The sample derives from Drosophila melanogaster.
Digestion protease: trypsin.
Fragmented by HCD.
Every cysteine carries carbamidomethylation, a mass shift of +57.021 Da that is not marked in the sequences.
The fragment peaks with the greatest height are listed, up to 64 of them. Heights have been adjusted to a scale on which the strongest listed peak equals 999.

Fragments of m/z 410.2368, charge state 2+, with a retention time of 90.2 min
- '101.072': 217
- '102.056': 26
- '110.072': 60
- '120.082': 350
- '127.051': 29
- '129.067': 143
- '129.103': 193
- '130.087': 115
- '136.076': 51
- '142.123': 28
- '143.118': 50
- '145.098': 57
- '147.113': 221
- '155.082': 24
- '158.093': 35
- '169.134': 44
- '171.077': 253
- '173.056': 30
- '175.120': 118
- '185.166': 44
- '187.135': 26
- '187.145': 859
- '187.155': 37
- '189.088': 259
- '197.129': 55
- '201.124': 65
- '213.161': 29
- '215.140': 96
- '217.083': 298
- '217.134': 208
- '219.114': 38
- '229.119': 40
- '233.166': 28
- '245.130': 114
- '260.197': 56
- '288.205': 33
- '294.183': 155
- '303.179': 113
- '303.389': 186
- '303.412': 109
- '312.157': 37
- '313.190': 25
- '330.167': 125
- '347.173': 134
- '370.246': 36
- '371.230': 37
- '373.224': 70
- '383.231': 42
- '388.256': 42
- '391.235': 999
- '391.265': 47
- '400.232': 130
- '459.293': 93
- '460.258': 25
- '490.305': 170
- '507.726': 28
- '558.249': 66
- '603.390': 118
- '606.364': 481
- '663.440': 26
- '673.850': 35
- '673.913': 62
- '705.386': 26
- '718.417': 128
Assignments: {"147.113": "y1 +K", "294.183": "y2 +F", "391.235": "y3 +P", "490.305": "y4 +V", "603.390": "y5 +L", "718.417": "y6 +D", "217.083": "b2 +TD", "330.167": "b3 +L", "129.103": "y1-18", "130.087": "y1-17", "373.224": "y3-18", "312.157": "b3-18", "189.088": "a2", "120.082": "Imm-F"}
Candidates, best first:
1. TDLVPFK, 99%
Theoretical neutral mass: 818.4538 Da
Share of listed intensity explained: 41%
Cleavages seen: 6 of 6
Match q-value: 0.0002
Source protein: acetyl-CoA C-acyltransferase (Mtpbeta, O77466)
Protein positions: 252-258
Specificity: one end was not made by the enzyme
Residues whose order the peaks leave open: none